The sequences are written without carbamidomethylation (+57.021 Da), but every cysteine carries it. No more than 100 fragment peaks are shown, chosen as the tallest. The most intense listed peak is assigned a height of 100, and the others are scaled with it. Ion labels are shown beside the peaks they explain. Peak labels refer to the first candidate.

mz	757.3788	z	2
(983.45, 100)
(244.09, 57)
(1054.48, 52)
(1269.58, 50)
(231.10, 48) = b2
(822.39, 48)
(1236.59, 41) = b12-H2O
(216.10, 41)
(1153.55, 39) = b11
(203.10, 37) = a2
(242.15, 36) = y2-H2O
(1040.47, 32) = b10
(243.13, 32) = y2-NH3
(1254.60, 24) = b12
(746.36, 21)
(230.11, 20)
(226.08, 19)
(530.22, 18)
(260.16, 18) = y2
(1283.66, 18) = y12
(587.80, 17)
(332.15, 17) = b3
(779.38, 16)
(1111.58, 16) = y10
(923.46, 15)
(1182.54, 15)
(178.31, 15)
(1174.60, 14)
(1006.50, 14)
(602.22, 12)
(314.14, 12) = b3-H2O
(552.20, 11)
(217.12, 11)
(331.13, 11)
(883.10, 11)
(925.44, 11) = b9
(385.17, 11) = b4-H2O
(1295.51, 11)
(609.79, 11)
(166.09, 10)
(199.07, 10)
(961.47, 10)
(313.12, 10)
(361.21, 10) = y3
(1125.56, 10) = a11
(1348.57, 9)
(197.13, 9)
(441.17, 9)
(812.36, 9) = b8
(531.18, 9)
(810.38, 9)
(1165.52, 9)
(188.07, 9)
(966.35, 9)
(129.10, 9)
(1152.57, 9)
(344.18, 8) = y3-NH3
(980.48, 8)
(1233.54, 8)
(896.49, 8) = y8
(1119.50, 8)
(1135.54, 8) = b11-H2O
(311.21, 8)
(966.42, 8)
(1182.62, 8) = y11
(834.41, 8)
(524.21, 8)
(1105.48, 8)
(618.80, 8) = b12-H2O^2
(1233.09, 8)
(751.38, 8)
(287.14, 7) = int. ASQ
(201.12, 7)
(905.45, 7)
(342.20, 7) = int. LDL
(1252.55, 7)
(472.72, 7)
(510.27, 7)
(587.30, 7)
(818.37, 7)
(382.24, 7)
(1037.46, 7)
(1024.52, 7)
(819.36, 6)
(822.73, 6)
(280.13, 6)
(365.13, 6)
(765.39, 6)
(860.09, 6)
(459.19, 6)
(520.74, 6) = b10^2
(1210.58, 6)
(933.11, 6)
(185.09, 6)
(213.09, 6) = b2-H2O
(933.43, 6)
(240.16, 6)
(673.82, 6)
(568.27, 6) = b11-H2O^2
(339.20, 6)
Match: TETASQGHLDLTQL (prob. 99%)
Mods: none
Formula: C63H104N18O25
Precursor mass error: +0.7 ppm
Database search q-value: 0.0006
Protein: Collagen alpha-1(XV) chain (COL15A1, P39059)
Residues: 33-46
Observed mass: 1512.743 Da
Order not shown by the fragments: T1-E2, S5-Q6, G7-H8, Q13-L14

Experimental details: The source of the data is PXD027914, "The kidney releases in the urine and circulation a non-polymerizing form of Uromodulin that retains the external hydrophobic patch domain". The sample comes from Homo sapiens. Recorded for this sample: method: Orbitrap Fusion Lumos, chymotrypsin digest, EThcD. Digestion was done with chymotrypsin. Fragmentation was carried out by HCD.